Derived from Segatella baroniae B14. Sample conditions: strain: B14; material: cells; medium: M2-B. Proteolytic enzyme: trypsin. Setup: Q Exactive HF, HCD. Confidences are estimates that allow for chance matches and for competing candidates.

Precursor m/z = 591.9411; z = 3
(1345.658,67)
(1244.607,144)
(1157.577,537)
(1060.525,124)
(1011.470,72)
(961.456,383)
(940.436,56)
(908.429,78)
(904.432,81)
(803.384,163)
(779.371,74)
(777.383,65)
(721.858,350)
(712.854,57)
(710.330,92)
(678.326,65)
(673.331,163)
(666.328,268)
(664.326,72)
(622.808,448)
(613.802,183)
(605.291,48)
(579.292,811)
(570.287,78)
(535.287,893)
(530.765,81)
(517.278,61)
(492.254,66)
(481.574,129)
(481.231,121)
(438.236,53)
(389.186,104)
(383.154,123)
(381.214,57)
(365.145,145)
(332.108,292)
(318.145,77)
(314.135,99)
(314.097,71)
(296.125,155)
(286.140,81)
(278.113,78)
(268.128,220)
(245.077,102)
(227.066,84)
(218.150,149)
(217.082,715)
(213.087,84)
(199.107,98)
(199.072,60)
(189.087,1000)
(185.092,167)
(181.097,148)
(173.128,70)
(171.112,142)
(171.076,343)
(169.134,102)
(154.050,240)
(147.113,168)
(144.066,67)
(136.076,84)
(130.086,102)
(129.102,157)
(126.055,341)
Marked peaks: {"147.113": "y1 +K", "218.150": "y2 +A", "381.214": "y3 +Y", "438.236": "y4 +G", "535.287": "y5 +P", "666.328": "y6 +M", "803.384": "y7 +H", "904.432": "y8 +T", "961.456": "y9 +G", "481.231": "y9^2", "1060.525": "y10 +V", "530.765": "y10^2", "1157.577": "y11 +P", "579.292": "y11^2", "1244.607": "y12 +S", "622.808": "y12^2", "1345.658": "y13 +T", "673.331": "y13^2", "721.858": "y14^2 +P", "481.574": "y14^3", "779.371": "y15^2 +D", "217.082": "b2 +SE", "332.108": "b3 +D", "129.102": "y1-18", "130.086": "y1-17", "570.287": "y11-18^2", "613.802": "y12-18^2", "664.326": "y13-18^2", "712.854": "y14-18^2", "199.072": "b2-18", "314.097": "b3-18", "189.087": "a2", "171.112": "PT-28 internal", "181.097": "PT-18 internal", "185.092": "SP internal", "199.107": "PT internal", "213.087": "DP internal", "227.066": "ED-18 internal", "245.077": "ED internal", "268.128": "PTS-18 internal", "286.140": "PTS internal", "296.125": "DPT-18 internal", "314.135": "DPT internal", "318.145": "PGY internal", "492.254": "PVGTH internal", "136.076": "immonium Y"}
Proposed sequence: SEDPTSPVGTHMPGYAK (confidence 0.99)
Monoisotopic mass: 1772.8039 Da; Mass error: -1.4 ppm; Explained intensity: 82%; Bonds covered: 15 of 16; Protein: TonB-dependent siderophore receptor (PBR_0438, D8DUF8); Organism: Segatella baroniae; Measured neutral mass: 1772.801 Da; Order not fixed by the main ion series: S1-E2